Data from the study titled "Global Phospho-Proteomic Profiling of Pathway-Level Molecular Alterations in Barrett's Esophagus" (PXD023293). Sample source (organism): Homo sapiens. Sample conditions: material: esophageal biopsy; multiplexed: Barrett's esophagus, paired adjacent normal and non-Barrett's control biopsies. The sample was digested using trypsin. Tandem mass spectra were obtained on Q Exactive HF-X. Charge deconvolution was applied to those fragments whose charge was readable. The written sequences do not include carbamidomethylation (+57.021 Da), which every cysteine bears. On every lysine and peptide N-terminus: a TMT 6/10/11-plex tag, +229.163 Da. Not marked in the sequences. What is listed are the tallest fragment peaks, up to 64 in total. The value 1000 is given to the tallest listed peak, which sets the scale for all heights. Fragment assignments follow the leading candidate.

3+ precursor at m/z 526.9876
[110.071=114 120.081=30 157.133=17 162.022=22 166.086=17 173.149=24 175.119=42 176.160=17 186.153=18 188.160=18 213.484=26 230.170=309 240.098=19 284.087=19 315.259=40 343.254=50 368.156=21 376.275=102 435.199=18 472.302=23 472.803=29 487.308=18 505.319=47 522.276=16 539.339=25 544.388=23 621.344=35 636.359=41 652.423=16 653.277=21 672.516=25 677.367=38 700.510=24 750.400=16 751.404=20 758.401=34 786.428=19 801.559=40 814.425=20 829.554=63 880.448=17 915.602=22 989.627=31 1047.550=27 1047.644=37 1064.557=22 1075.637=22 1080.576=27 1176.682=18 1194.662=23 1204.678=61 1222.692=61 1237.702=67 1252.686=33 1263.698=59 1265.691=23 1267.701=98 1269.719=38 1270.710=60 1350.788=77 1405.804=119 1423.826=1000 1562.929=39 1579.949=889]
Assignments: 376.275 = y1 +K | 505.319 = y2 +E | 636.359 = y3 +M | 750.400 = y4 +N | 343.254 = b1 +L | 700.510 = b2 +K | 829.554 = b3 +E | 472.302 = b4++ +N | 487.308 = y2-H2O | 315.259 = a1 | 672.516 = a2 | 801.559 = a3 | 230.170 = intact tag
Likeliest peptide: LKENMEK 0.90
Error: -0.6 ppm
Share of listed intensity explained: 18%
Bond coverage: 6 of 6
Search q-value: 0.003
Taxon: Homo sapiens
Residues the ladder does not order: none